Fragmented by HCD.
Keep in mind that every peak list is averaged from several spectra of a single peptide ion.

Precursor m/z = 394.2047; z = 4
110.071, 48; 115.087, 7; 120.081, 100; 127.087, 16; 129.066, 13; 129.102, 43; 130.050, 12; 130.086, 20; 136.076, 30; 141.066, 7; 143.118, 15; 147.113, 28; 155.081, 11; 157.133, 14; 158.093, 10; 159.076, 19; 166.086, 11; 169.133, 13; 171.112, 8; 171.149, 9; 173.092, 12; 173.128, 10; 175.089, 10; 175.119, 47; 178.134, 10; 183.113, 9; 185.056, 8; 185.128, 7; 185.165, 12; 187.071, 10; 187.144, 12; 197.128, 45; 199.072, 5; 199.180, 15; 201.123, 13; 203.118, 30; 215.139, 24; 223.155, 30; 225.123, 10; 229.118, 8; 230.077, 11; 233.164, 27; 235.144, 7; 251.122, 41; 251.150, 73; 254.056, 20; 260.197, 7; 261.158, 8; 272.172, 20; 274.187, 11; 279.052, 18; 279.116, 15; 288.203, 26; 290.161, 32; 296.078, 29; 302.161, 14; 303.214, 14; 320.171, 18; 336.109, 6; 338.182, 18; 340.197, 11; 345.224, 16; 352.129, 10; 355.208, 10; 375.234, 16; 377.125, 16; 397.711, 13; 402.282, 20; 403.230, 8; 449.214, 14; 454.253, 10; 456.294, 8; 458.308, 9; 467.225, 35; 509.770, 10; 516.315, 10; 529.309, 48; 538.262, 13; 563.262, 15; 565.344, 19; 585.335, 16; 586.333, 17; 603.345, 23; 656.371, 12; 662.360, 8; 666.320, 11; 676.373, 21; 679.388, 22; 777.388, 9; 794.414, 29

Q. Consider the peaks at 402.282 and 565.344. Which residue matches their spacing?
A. Spacing 163.062 -> tyrosine (Y), residue mass 163.063.

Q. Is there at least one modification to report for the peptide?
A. No, nothing to report.

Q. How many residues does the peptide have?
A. 13 residues.

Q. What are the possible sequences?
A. HLSEAEIDNYVRK
ID confidence: very high
Close rivals: -

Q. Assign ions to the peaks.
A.
110.071	H immonium
129.102	y1-H2O
130.086	y1-NH3
136.076	Y immonium
147.113	y1
223.155	a2
251.150	b2
303.214	y2
320.171	b3-H2O
338.182	b3
340.197	y5(2+)
397.711	y6(2+)
402.282	y3
449.214	b4-H2O
454.253	y7(2+)
467.225	b4
509.770	y8-H2O(2+)
538.262	b5
565.344	y4
662.360	y5-NH3
679.388	y5
777.388	y6-NH3
794.414	y6

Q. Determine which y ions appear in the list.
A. y1, y2, y3, y4, y5, y6 and y7.

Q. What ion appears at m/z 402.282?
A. The peak at m/z 402.282 belongs to y3, i.e. the last 3 residues (VRK), charge 1+.

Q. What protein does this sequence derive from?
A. 7-methyl-GTP pyrophosphatase (yceF, P0A729), residues 129 to 141.

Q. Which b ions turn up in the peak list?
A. b2, b3, b4 and b5.